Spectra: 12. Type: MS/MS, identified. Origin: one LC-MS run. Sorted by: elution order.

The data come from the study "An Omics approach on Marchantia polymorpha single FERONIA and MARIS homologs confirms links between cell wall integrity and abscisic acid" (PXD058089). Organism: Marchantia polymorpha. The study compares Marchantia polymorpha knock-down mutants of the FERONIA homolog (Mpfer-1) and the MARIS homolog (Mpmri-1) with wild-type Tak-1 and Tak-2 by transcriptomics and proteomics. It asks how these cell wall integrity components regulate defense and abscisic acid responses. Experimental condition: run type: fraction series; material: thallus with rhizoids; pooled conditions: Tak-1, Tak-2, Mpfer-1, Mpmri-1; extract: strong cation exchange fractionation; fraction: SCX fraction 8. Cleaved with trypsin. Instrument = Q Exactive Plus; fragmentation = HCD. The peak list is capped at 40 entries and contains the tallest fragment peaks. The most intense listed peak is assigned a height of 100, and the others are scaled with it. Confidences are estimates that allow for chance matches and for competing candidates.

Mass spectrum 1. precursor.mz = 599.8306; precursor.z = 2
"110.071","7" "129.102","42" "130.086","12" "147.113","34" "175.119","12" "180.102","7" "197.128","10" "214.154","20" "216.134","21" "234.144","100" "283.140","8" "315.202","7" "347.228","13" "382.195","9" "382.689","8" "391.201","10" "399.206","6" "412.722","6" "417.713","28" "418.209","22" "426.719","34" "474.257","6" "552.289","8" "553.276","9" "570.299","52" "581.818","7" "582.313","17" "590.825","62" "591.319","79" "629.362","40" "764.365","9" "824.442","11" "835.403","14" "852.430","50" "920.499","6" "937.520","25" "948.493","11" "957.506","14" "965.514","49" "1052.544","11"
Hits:
1) QIGRDPNAISK (99%)
Fragment annotation: 129.102 y1-H2O, 130.086 y1-NH3, 147.113 y1, 214.154 a2, 216.134 y2-H2O, 234.144 y2, 283.140 int(PNA), 347.228 y3, 382.195 b7-H2O++, 382.689 b7-NH3++, 391.201 b7++, 417.713 b8-H2O++, 418.209 b8-NH3++, 426.719 b8++, 474.257 b9-H2O++, 552.289 b5-H2O, 553.276 b5-NH3, 570.299 b5, 590.825 parent-H2O++, 591.319 parent-NH3++, 629.362 y6, 764.365 b7-NH3, 824.442 a8, 835.403 b8-NH3, 852.430 b8, 937.520 a9, 948.493 b9-NH3, 957.506 y9, 965.514 b9, 1052.544 b10

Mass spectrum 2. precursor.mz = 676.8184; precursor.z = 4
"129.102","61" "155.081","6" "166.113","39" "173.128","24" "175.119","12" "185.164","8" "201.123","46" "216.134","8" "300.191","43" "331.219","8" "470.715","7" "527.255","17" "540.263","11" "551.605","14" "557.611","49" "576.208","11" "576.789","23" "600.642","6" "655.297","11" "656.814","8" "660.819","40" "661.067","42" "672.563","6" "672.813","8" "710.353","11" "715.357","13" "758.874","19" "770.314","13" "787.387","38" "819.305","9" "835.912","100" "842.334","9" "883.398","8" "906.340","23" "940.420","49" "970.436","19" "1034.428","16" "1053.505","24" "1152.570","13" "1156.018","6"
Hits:
1) [+42.0106]-M[+15.9949]DRDWGSKPGSGGAATAQNEAIDRR (90%)
Fragment annotation: 155.081 int(PG), 166.113 y2++, 175.119 y1, 216.134 int(SK), 331.219 y2, 557.611 y17+++, 576.208 b4, 660.819 parent-CH4SO++++, 661.067 parent-CH4SO++++ isotope, 672.563 parent-NH3++++, 672.813 parent-NH3++++ isotope, 710.353 y21+++, 715.357 y14++, 758.874 y15++, 787.387 y16++, 819.305 b6, 835.912 y17++, 906.340 b7, 970.436 b8-CH4SO, 1034.428 b8

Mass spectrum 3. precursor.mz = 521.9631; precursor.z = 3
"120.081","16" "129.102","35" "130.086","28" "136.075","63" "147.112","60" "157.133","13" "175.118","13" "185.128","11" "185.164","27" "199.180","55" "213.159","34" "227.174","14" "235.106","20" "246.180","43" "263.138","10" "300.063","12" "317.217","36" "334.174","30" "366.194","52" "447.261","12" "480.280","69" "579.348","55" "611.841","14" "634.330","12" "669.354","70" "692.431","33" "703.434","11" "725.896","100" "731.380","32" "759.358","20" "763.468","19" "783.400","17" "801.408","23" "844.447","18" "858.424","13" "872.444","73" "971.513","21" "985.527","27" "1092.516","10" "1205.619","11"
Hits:
1) ILDRDTSALVYAVK (99%)
Fragment annotation: 129.102 y1-H2O, 130.086 y1-NH3, 136.075 immonium Y, 147.112 y1, 157.133 int(AL-CO), 185.128 int(AL), 185.164 int(LV-CO), 199.180 a2, 213.159 int(LV), 227.174 b2, 235.106 int(YA), 246.180 y2, 263.138 int(VY), 317.217 y3, 334.174 int(VYA), 447.261 int(ALVY), 480.280 y4, 579.348 y5, 611.841 y11++, 669.354 y12++, 692.431 y6, 725.896 y13++, 763.468 y7, 783.400 b7-H2O, 801.408 b7, 844.447 a8, 872.444 b8, 985.527 b9

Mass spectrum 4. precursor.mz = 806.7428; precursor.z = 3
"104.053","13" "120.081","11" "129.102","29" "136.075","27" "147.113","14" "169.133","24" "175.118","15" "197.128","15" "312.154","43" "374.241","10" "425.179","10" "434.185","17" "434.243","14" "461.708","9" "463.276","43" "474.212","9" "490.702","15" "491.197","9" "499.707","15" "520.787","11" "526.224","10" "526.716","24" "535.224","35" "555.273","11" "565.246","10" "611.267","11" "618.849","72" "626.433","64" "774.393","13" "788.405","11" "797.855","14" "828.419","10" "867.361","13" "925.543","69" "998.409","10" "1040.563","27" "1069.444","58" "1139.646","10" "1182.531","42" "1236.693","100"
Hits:
1) NGQHQSQSMAIPVDPSDPLLRK (90%)
Fragment annotation: 104.053 immonium M, 129.102 y1-H2O, 147.113 y1, 169.133 int(PV-CO), 197.128 int(PV), 312.154 int(PVD), 425.179 b8-H2O++, 434.185 b8++, 463.276 y8++, 490.702 b9-H2O++, 491.197 b9-NH3++, 499.707 b9++, 520.787 y9++, 526.224 b10-H2O++, 526.716 b10-NH3++, 535.224 b10++, 565.246 b5, 611.267 int(PVDPSD), 618.849 y11++, 626.433 y5, 867.361 b8, 925.543 y8, 998.409 b9, 1040.563 y9, 1069.444 b10, 1139.646 y10, 1182.531 b11, 1236.693 y11

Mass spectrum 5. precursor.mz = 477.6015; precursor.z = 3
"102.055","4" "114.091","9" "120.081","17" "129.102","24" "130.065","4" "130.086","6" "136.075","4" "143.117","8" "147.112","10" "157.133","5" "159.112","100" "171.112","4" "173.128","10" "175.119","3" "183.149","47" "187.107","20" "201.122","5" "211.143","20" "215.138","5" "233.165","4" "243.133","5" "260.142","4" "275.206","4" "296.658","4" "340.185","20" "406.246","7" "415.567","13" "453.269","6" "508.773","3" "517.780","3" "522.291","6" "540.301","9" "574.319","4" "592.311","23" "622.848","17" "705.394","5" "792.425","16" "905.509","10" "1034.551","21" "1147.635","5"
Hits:
1) SVPIEISIGEMKK (99%)
Fragment annotation: 102.055 immonium E, 129.102 y1-H2O, 130.086 y1-NH3, 143.117 int(IG-CO), 147.112 y1, 159.112 a2, 171.112 int(IG), 173.128 int(IS-CO), 183.149 int(PI-CO), 187.107 b2, 201.122 int(IS), 211.143 int(PI), 215.138 int(IE-CO), 243.133 int(IE), 260.142 int(MK), 275.206 y2, 296.658 y5++, 340.185 int(PIE), 406.246 y3, 415.567 y11+++, 453.269 int(PIEI), 508.773 y9-H2O++, 517.780 y9++, 540.301 int(PIEIS), 574.319 y10++, 592.311 y5, 622.848 y11++, 705.394 y6, 792.425 y7, 905.509 y8, 1034.551 y9, 1147.635 y10

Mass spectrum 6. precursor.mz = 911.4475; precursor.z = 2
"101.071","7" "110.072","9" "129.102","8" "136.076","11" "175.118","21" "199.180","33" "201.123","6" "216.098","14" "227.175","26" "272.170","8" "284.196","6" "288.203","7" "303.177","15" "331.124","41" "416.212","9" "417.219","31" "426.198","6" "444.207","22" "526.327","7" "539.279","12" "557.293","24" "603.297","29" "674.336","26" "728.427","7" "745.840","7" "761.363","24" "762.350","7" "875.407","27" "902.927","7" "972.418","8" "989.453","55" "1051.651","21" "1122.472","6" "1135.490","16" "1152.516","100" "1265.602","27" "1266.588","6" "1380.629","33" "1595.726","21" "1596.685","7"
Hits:
1) LLSQDIYNNSAWNQR (99%)
Fragment annotation: 101.071 immonium Q, 136.076 immonium Y, 175.118 y1, 199.180 a2, 201.123 int(LS), 216.098 int(SQ), 227.175 b2, 303.177 y2, 331.124 int(SQD), 417.219 y3, 444.207 int(LSQD), 539.279 b5-H2O, 557.293 b5, 603.297 y4, 674.336 y5, 745.840 y12-H2O++, 761.363 y6, 875.407 y7, 902.927 parent-NH3++, 972.418 y8-NH3, 989.453 y8, 1135.490 y9-NH3, 1152.516 y9, 1265.602 y10, 1380.629 y11, 1595.726 y13

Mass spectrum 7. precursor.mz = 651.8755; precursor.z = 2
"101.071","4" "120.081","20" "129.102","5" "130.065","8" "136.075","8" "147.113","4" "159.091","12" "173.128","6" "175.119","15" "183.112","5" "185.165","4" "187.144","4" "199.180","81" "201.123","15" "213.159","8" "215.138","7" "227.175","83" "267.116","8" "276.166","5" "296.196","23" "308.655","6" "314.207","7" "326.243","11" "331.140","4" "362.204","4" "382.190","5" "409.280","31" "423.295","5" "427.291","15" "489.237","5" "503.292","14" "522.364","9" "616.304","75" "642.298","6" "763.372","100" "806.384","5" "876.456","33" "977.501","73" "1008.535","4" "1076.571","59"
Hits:
1) LIVTIFPSAGER (99%)
Fragment annotation: 120.081 immonium F, 173.128 int(VT-CO), 175.119 y1, 183.112 int(VT-H2O), 185.165 int(IV-CO), 187.144 int(TI-CO), 199.180 a2, 201.123 int(VT), 213.159 int(IV), 215.138 int(TI), 227.175 b2, 296.196 int(IVT-H2O), 308.655 y6++, 314.207 int(IVT), 326.243 b3, 362.204 int(TIF), 382.190 y7++, 409.280 b4-H2O, 427.291 b4, 522.364 b5-H2O, 616.304 y6, 763.372 y7, 876.456 y8, 977.501 y9, 1076.571 y10

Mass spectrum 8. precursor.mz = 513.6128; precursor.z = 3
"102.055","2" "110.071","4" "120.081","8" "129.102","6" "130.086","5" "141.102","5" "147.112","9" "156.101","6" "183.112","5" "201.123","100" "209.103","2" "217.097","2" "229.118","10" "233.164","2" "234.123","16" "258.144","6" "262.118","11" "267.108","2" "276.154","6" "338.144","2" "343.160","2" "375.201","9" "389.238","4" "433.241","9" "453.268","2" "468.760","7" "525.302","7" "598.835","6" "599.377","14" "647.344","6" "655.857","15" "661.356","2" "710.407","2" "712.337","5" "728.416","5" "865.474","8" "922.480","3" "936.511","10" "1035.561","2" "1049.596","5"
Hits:
1) DINFLAHEPLLEK (99%)
Fragment annotation: 102.055 immonium E, 110.071 immonium H, 120.081 immonium F, 129.102 y1-H2O, 130.086 y1-NH3, 147.112 y1, 201.123 a2, 209.103 int(AH), 229.118 b2, 234.123 int(NF-CO), 258.144 y2-H2O, 262.118 int(NF), 267.108 int(HE), 276.154 y2, 338.144 int(AHE), 343.160 b3, 375.201 int(INF), 389.238 y3, 433.241 y7++, 453.268 int(EPLL), 468.760 y8++, 525.302 y9++, 598.835 y10++, 599.377 y5, 647.344 y11-NH3++, 655.857 y11++, 710.407 y6-H2O, 728.416 y6, 865.474 y7, 936.511 y8, 1049.596 y9

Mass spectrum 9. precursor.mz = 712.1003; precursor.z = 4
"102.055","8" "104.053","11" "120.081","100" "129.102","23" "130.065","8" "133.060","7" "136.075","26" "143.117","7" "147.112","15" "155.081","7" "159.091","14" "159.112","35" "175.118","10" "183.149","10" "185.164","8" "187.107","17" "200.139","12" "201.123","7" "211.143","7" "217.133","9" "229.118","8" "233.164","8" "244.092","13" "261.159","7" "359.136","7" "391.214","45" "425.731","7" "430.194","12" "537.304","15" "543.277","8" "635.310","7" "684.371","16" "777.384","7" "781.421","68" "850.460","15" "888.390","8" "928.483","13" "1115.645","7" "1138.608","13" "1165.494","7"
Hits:
1) SVDQLPM[+15.9949]NVGDEKYDPLFPFGYGLK (90%)
Fragment annotation: 102.055 immonium E, 104.053 immonium M, 120.081 immonium F, 129.102 y1-H2O, 136.075 immonium Y, 147.112 y1, 159.112 y3++, 183.149 int(LP-CO), 187.107 b2, 211.143 int(LP), 233.164 int(LF-CO), 244.092 int(DQ), 261.159 int(LF), 359.136 int(PM[+15.9949]N), 391.214 y7++, 430.194 b4, 537.304 y5, 543.277 b5, 684.371 y6, 781.421 y7, 928.483 y8

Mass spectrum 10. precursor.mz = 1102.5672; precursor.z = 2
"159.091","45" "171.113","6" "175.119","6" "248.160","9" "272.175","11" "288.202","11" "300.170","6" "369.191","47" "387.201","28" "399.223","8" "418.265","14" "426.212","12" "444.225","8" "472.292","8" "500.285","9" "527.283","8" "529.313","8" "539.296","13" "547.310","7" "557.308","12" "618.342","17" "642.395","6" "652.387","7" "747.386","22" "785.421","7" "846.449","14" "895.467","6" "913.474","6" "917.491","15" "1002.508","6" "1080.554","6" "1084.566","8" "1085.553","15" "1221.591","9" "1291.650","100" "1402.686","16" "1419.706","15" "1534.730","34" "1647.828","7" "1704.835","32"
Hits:
1) LSWLGLDQPNYAVEAEGLTK (99%)
Fragment annotation: 159.091 immonium W, 171.113 int(LG), 248.160 y2, 272.175 int(WL-CO), 300.170 int(WL), 369.191 b3-H2O, 387.201 b3, 399.223 int(LGLD), 418.265 y4, 444.225 int(SWLG), 472.292 a4, 500.285 b4, 529.313 a5, 539.296 b5-H2O, 547.310 y5, 557.308 b5, 618.342 y6, 747.386 y7, 785.421 b7, 846.449 y8, 895.467 b8-H2O, 913.474 b8, 917.491 y9, 1002.508 y18++, 1080.554 y10, 1291.650 y12, 1402.686 y13-NH3, 1419.706 y13, 1534.730 y14, 1647.828 y15, 1704.835 y16

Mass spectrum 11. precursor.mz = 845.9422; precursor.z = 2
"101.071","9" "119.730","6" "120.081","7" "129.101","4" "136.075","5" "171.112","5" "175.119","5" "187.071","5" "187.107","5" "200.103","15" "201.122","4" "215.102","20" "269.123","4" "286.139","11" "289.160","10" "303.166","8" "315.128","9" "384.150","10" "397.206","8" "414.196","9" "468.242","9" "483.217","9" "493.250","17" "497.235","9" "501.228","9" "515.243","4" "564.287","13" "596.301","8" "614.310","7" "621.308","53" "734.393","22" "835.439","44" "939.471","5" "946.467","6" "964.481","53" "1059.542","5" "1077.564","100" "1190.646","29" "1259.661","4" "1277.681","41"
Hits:
1) VDAQSILETLGAGFGGR (99%)
Fragment annotation: 101.071 immonium Q, 120.081 immonium F, 171.112 int(LG), 175.119 y1, 187.071 int(DA), 187.107 a2, 200.103 int(AQ), 201.122 int(SI), 215.102 b2, 286.139 b3, 289.160 y3, 315.128 int(DAQ), 414.196 b4, 483.217 b5-H2O, 493.250 y5, 501.228 b5, 564.287 y6, 596.301 b6-H2O, 614.310 b6, 621.308 y7, 734.393 y8, 835.439 y9, 939.471 b9-H2O, 946.467 y10-H2O, 964.481 y10, 1077.564 y11, 1190.646 y12, 1259.661 y13-H2O, 1277.681 y13

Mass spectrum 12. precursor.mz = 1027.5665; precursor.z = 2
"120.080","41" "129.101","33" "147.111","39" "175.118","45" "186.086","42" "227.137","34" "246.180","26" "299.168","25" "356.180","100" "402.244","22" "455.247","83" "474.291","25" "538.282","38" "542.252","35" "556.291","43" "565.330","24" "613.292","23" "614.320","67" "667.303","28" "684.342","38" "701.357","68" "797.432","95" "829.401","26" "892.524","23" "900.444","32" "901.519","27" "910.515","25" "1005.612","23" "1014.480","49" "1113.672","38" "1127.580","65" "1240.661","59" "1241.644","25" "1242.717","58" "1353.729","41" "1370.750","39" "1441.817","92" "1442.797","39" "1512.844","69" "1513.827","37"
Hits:
1) GQENLAAQEVISNILDIVK (90%)
Fragment annotation: 129.101 y1-H2O, 147.111 y1, 186.086 b2, 246.180 y2, 299.168 int(NLA), 474.291 y4, 542.252 b5, 613.292 b6, 667.303 b7-NH3, 684.342 b7, 901.519 y8, 1113.672 y10, 1242.717 y11, 1353.729 y12-NH3, 1441.817 y13, 1512.844 y14